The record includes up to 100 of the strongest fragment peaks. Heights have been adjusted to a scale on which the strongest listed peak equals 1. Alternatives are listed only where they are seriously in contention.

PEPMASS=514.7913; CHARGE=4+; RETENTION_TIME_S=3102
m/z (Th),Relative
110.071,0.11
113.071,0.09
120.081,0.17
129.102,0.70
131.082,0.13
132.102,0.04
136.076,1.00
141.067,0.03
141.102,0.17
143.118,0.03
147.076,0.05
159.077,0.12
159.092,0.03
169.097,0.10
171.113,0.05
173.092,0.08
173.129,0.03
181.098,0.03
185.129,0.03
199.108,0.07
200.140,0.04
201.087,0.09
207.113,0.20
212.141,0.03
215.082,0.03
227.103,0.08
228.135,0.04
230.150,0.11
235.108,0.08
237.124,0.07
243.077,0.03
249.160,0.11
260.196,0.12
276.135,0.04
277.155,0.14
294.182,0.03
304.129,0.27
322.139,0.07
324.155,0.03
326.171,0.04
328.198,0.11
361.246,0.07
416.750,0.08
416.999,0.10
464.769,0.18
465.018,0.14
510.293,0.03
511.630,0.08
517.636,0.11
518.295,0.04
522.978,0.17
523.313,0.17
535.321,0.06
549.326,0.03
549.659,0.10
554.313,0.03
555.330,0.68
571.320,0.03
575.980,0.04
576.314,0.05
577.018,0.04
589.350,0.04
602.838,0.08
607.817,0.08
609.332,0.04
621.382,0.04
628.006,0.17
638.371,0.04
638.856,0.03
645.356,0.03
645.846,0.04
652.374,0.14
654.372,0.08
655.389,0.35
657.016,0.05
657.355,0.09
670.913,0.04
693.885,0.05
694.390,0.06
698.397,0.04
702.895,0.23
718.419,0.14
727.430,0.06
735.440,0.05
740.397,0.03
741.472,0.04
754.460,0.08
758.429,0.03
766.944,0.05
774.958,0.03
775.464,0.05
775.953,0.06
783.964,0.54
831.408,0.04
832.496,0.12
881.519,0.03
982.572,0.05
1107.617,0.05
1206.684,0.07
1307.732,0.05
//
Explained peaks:
132.102  y1
260.196  y2
361.246  y3
589.350  y5
621.382  y11^2+
670.913  y12^2+
735.440  y13^2+
783.964  y14^2+
522.978  y14^3+
832.496  y15^2+
555.330  y15^3+
159.077  b2
322.139  b3
774.958  y14-18^2+
141.067  b2-18
304.129  b3-18
131.082  a2
510.293  prec-18^4+
324.155  PPE internal
326.171  PEV internal
136.076  Y immonium
523.313  y14^3+ isotope
775.464  y14-18^2+ isotope
Best candidate: GTYAPPEVPRSKALEVTKL (almost certain)
Elemental formula: C93H154N24O28; Precursor mass error: -0.2 ppm; Matched intensity: 38%; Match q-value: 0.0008; Stretches of unproven order: G1-T2, P9-L14, E15-V16

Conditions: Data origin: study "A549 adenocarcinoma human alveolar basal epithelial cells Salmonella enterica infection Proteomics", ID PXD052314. Organisms in this study: Escherichia coli and Homo sapiens. Sample details: strain: A549; material: cells. The samples were not digested with a protease. Fragment spectra were generated by HCD and measured on Orbitrap Exploris 480.